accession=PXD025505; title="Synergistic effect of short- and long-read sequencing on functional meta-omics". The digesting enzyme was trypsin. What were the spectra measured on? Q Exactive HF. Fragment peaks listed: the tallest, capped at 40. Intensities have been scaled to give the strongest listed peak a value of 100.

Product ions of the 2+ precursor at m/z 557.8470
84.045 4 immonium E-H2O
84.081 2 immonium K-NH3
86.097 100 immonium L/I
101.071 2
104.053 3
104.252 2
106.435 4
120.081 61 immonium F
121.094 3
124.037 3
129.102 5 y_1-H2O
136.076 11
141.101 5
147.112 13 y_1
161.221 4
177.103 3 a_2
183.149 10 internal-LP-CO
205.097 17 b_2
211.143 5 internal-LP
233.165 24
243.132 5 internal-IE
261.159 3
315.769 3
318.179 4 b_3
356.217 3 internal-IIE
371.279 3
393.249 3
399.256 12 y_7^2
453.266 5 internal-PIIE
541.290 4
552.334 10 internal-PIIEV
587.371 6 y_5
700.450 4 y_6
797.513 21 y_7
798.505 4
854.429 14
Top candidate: FGLPIIEVVK
Reliability: 0.98
Elemental formula: C55H91N11O13; Calculated mass: 1113.6798 Da; Measured neutral mass: 1113.679 Da